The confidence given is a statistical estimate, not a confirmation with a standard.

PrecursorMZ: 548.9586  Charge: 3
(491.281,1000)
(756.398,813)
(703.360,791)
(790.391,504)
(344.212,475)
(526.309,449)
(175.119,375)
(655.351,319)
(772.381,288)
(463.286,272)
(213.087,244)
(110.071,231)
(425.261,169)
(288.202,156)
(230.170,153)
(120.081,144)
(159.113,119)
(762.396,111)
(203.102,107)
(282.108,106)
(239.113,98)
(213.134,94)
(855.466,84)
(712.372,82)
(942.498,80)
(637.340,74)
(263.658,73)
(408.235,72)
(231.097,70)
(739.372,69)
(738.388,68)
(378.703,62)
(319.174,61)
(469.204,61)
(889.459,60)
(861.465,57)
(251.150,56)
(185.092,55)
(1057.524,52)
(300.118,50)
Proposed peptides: {"(+229.16)-NFPDSVTETHLR": 0.99}
Modified residues: a TMT 6/10/11-plex tag on the N-terminus
Theoretical neutral mass: 1643.8470 Da
Precursor mass error: +4.2 ppm
Matched intensity: 98%
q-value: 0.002
Protein match: Polyadenylate-binding protein (A1EAA0)
Position in protein: 199-210
Precursor neutral mass: 1643.854 Da
Labelled peaks:
- y(1), 175.119
- y(2), 288.202
- y(3), 425.261
- y(3) 2+, 213.134
- y(4), 526.309
- y(4) 2+, 263.658
- y(5), 655.351
- y(6), 756.398
- y(6) 2+, 378.703
- y(7), 855.466
- y(8), 942.498
- y(9), 1057.524
- b(1), 344.212
- b(2), 491.281
- b(4), 703.360
- b(5), 790.391
- b(6), 889.459
- y(3)-NH3, 408.235
- y(5)-H2O, 637.340
- y(5)-H2O 2+, 319.174
- y(6)-H2O, 738.388
- y(6)-NH3, 739.372
- b(5)-H2O, 772.381
- a(2), 463.286
- a(5), 762.396
- a(6), 861.465
- internal-PD-CO, 185.092
- internal-TE-CO, 203.102
- internal-PD, 213.087
- internal-TE, 231.097
- internal-TH, 239.113
- internal-HL, 251.150
- internal-PDS-H2O, 282.108
- internal-PDS, 300.118
- internal-TETH, 469.204
- imm(H), 110.071
- imm(F), 120.081
- whole tag, 230.170

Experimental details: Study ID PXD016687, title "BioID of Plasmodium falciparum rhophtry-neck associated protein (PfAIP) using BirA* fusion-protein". This sample is of Plasmodium falciparum origin. Recorded for this sample: material: schizont-infected erythrocytes; genotype: PfAIP-2xFKBP-GFP with mCherry-FRB-BirA* ligase; extract: streptavidin enrichment of biotinylated proteins; method: TMT labelling, nanoLC-MS/MS Q Exactive Plus, positive DDA; mixed samples: rapalog-treated and untreated. The proteins underwent trypsin digestion.